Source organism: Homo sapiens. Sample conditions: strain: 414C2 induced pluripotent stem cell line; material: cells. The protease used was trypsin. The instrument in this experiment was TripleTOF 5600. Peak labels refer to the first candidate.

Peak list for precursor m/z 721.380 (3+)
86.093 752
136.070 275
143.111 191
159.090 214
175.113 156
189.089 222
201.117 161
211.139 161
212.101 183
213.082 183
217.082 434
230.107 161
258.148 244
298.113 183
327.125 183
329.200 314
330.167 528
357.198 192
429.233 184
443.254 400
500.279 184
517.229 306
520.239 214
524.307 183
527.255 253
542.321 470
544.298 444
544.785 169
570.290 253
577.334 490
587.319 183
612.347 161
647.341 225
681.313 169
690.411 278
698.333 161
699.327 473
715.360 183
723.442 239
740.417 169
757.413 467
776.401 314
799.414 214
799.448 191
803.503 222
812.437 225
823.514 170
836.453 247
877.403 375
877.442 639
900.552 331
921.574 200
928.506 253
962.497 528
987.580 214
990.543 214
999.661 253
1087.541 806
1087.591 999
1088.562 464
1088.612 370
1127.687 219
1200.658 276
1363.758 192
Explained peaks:
* 189.09 = a2
* 217.08 = b2
* 258.15 = y2-18
* 330.17 = b3
* 443.25 = b4
* 500.28 = y4-18
* 520.24 = internal-VEQY
* 524.31 = b5-18
* 542.32 = b5
* 699.33 = internal-PLTEEE
* 715.36 = parent-18^3+
* 799.41 = b7
* 877.40 = y7
* 962.50 = b8
* 1087.54 = y9
* 1200.66 = y10
Sequence: SELLVEQYLPLTEEELEK (90%)
Elemental formula: C97H156N20O35; Calculated mass: 2161.1042 Da; From protein: Perilipin-2 (PLIN2, Q99541); Location: 183-200; Organism: Homo sapiens; Neutral mass: 2161.118 Da